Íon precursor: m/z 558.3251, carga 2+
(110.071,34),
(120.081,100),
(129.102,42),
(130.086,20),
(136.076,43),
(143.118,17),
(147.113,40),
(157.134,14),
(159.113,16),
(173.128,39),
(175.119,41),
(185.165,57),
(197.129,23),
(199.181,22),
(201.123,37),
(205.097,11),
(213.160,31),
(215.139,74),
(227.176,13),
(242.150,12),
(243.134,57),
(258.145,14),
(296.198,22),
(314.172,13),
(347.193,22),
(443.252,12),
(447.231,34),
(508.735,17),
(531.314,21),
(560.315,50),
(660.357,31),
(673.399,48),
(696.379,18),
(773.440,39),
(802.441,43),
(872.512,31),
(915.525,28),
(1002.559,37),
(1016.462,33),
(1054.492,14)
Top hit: ISLEILSQGR (75%); or ISLELLSQGR (20%)
The sequence fits with Ile and with Leu.
Identified fragments (top candidate): 173.13: a2, 175.12: y1, 201.12: b2, 296.20: b3-H2O, 443.25: b4, 447.23: y4, 560.32: y5, 673.40: y6, 802.44: y7, 915.53: y8, 1002.56: y9

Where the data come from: The sample was digested using trypsin. Fragmentation: HCD; instrument: Orbitrap Exploris 480.